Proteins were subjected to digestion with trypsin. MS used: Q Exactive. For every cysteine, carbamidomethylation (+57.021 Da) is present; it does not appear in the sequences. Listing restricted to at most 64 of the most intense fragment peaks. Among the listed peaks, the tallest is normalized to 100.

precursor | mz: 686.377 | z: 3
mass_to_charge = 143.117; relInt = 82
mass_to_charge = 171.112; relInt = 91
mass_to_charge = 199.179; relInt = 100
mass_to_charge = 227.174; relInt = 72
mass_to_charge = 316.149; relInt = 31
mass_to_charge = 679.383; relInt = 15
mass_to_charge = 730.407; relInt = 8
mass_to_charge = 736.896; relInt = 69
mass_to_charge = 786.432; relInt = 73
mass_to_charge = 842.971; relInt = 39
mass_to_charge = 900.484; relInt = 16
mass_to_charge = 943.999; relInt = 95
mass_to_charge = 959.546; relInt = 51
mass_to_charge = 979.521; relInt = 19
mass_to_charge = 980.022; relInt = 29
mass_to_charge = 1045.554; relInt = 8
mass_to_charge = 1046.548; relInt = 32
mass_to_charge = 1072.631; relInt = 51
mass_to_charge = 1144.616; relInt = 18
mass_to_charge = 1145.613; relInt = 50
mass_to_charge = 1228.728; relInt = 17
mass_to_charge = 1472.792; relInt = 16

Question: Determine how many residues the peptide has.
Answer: Length: 19 residues.

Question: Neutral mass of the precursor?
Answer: 2056.109 Da, calculated as (m/z − 1.00728) × 3.

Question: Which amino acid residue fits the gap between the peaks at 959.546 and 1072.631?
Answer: The residue mass of leucine or isoleucine (L/I) is 113.084, which matches the gap of 113.085.

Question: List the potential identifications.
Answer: VASDLVDEGVITKEEALLR
Certainty: near certain, 99%

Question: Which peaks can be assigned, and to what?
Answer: 143.117 is a2 | 171.112 is b2 | 199.179 is internal LL-CO | 227.174 is internal LL | 316.149 is internal SDL | 679.383 is y12 2+ | 730.407 is y6 | 736.896 is y13 2+ | 786.432 is y14 2+ | 842.971 is y15 2+ | 900.484 is y16 2+ | 943.999 is y17 2+ | 959.546 is y8 | 979.521 is y18 2+ | 980.022 is y18 2+ isotope | 1072.631 is y9 | 1228.728 is y11 | 1472.792 is y13

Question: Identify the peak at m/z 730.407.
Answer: At m/z 730.407 the ion is y6, which denotes the last 6 residues (EEALLR), charge 1+.

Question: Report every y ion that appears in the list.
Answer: y6, y8, y9, y11, y12, y13, y14, y15, y16, y17 and y18.

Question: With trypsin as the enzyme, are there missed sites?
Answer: The enzyme failed to cut after K13, giving a count of 1.